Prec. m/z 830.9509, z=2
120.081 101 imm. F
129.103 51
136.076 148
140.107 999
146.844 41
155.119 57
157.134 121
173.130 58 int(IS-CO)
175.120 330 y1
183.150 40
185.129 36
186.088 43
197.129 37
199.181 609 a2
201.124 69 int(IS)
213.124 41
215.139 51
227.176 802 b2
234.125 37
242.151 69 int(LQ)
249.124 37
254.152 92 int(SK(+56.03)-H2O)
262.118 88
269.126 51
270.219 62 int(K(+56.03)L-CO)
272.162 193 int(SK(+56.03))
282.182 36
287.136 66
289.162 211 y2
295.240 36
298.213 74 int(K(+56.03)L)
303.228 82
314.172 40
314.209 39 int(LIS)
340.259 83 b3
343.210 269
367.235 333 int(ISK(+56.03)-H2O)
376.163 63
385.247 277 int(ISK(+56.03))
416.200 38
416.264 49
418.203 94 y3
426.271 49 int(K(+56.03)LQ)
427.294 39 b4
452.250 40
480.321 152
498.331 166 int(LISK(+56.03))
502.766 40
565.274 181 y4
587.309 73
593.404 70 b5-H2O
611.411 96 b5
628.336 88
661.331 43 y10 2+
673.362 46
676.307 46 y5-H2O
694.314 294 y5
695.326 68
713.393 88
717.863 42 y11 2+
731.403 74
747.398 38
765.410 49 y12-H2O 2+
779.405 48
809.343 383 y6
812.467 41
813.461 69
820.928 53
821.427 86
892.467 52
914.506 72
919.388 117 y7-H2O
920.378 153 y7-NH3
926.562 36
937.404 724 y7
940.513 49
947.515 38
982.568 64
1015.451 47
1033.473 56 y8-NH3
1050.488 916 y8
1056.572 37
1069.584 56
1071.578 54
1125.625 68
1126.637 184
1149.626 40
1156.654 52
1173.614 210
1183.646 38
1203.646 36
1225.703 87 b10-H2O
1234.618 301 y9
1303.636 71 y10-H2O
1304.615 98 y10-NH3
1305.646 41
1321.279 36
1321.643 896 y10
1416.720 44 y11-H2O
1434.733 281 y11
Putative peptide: LLISK(+56.03)LQDEFENR
Assignment confidence: 0.90
Could also be: none found
Modified residues: propionylation on K5
Elemental formula: C74H121N19O24
Calculated monoisotopic mass: 1659.8832 Da
Error: +2.4 ppm
Intensity explained: 65%
Backbone bonds with an ion: 11 of 12
Species: Homo sapiens
Observed mass: 1659.887 Da

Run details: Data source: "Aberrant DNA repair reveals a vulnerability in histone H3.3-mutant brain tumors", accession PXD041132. The sample was prepared from Homo sapiens. Recorded for this sample: strain: U2OS; material: cells (histone gel bands from total extract). Proteins were subjected to digestion with trypsin. The spectra come from Q Exactive HF, and fragmentation was by HCD.